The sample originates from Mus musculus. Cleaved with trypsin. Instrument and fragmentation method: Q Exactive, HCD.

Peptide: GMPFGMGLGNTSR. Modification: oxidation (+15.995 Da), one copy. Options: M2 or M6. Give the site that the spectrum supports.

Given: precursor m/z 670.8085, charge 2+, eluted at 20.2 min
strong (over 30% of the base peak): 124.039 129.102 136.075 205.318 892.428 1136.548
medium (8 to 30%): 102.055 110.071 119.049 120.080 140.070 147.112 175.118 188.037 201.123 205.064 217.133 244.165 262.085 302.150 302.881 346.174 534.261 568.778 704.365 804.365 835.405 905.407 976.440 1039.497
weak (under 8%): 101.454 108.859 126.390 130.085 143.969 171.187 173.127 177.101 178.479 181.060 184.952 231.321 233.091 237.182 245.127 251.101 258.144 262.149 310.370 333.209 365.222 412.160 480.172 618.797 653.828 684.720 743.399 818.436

The observation of y9 at 892.428, y10 at 1039.497 and y11 at 1136.548 is consistent with M2 and inconsistent with M6. The position is M2, as in GM[Oxidation]PFGMGLGNTSR.

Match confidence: almost certain, 99%
Peaks accounted for: 120.080 imm. F, 175.118 y1, 205.064 b2, 245.127 y2-17, 262.149 y2, 302.150 int. PFG, 346.174 y3-17, 534.261 y5, 568.778 y11^2, 704.365 y7, 835.405 y8, 892.428 y9, 1039.497 y10, 1136.548 y11